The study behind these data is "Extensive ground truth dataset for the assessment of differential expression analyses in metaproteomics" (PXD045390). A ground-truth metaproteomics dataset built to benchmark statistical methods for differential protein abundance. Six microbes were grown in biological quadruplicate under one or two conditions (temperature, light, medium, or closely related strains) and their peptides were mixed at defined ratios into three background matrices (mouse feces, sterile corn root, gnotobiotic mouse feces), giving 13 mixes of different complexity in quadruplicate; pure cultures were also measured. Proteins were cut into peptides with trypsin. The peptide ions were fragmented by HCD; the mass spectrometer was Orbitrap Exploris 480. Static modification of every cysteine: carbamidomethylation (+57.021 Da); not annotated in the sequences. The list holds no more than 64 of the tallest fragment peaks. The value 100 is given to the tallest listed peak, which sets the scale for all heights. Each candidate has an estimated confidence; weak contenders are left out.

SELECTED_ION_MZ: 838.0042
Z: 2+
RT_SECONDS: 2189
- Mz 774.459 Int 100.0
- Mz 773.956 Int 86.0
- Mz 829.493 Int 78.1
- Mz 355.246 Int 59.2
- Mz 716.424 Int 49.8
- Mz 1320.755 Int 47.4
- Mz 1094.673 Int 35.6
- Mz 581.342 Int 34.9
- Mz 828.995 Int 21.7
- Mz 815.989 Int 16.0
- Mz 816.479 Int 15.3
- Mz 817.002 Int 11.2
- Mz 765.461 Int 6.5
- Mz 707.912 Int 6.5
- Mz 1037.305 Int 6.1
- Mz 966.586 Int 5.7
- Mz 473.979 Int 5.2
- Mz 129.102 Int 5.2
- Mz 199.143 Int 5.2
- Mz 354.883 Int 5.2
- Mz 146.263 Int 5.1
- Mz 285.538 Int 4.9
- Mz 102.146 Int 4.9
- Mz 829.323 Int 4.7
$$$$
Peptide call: VVRPEPAKPVTTRPK
Estimated confidence: 90%
Other contenders: none
Modifications: none; Elemental formula: C75H131N23O20; Precursor mass error: -0.1 ppm; Share of listed intensity explained: 55%; Backbone bonds with an ion: 4 of 14; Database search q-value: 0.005; Order not fixed by the main ion series: P4-E5, P6-R13, P14-K15
Fragment annotation:
1094.673: y10
1320.755: y12
199.143: b2
355.246: b3
581.342: b5
716.424: b13^2+
129.102: y1-18
707.912: b13-17^2+
828.995: parent-18^2+
829.493: parent-17^2+